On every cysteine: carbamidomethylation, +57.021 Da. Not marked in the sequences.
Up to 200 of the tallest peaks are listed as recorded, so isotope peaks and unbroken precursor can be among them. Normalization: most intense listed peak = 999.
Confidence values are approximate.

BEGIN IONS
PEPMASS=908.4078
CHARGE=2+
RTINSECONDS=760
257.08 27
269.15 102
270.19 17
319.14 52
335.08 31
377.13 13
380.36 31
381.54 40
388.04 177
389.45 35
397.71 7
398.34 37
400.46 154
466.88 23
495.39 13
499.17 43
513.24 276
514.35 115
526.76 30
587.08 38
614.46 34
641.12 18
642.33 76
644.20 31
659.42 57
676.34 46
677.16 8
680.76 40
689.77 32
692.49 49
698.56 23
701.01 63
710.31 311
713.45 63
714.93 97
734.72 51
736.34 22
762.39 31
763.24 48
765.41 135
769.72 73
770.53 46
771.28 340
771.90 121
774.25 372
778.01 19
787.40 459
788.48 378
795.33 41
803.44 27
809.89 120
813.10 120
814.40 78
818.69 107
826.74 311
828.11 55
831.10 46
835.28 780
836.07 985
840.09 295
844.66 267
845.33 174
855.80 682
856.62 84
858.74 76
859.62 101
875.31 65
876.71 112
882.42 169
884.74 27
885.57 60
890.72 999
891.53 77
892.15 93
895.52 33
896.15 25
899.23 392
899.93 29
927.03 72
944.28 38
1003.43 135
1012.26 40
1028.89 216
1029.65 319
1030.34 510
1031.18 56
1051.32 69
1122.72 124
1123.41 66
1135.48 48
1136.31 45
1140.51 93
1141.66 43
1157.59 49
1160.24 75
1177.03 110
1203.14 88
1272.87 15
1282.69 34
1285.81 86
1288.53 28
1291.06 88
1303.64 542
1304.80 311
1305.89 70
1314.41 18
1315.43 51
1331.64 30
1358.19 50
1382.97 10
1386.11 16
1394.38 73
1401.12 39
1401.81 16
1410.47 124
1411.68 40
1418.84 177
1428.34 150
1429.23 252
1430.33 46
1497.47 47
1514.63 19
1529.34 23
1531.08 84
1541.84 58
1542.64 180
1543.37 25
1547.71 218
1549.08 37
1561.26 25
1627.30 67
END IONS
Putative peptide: HMEDYHTDRQDIQK
Estimated probability: 99%
Mods: none | Calculated mass: 1814.8006 Da | Bonds covered: 10 of 13 | Protein match: Rho guanine nucleotide exchange factor 7 (ARHGEF7, Q14155) | Protein positions: 423-436 | Organism: Homo sapiens | Observed mass: 1814.801 Da | Order taken from the database: T7-D8, R9-D11
Annotated peaks: y2-H2O+ (257.08) | b2+ (269.15) | y3+ (388.04) | b3+ (398.34) | b4+ (513.24) | b4+ isotope (514.35) | b5+ (676.34) | b5+ isotope (677.16) | y11++ (710.31) | b11++ (714.93) | y12-H2O++ (765.41) | b12++ (771.28) | y12++ (774.25) | y6+ (787.40) | b6-H2O+ (795.33) | b6+ (813.10) | b13++ (835.28) | y13++ (840.09) | precursor-H2O++ (899.23) | y8+ (1003.43) | y9+ (1140.51) | y9+ isotope (1141.66) | y10+ (1303.64) | y10+ isotope (1304.80) | b11-H2O+ (1410.47) | y11+ (1418.84) | b11+ (1428.34) | b12+ (1541.84) | y12+ (1547.71)

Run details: Sample origin: Homo sapiens. Recorded for this sample: material: cultured cells; health: colorectal cancer; mixed cell lines: SW480 (non-metastatic) and SW620 (metastatic). Enzymatic digestion was performed using trypsin. Acquisition was done on LTQ Orbitrap Velos. Low-resolution MS/MS; allow 0.5 m/z on fragment masses.